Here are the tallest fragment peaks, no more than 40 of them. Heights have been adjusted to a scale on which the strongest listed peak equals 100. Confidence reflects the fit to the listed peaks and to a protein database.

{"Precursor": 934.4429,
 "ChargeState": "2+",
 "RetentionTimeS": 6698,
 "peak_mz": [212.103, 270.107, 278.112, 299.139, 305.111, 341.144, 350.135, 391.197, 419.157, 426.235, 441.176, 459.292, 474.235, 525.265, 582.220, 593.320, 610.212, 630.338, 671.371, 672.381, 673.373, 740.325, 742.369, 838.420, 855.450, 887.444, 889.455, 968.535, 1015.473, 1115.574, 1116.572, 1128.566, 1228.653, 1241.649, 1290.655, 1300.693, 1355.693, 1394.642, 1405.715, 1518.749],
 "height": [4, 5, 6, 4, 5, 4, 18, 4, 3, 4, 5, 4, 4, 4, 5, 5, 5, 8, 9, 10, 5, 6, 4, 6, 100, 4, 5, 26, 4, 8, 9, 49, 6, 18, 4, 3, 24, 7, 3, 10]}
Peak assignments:
474.235 y4
630.338 y5
855.450 y7
968.535 y8
1128.566 y9
1241.649 y10
1355.693 y11
1518.749 y12
350.135 b3
740.325 b6
1394.642 b11
838.420 y7-NH3
610.212 b5-NH3
212.103 int(PN)
278.112 int(YN)
391.197 int(YNL)
441.176 int(YYN)
Suggested sequence: DAYYNLC(+57.02)LPQRPNMI - confident, 99%
Modifications: carbamidomethylation on C7
Theoretical neutral mass: 1866.8757 Da
Precursor mass error: -2.4 ppm
Explained intensity: 72%
Bond coverage: 8 of 14
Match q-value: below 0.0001
Source protein: Ufm1-specific protease 2 (UFSP2, Q9NUQ7)

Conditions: Derived from Homo sapiens. Conditions of this sample: material: retinal pigment epithelium, organelle-enriched fraction; clinical group: early AMD (Minnesota Grading System stage 2). Protein digestion was performed with trypsin. The measurements were made on Orbitrap Fusion Lumos.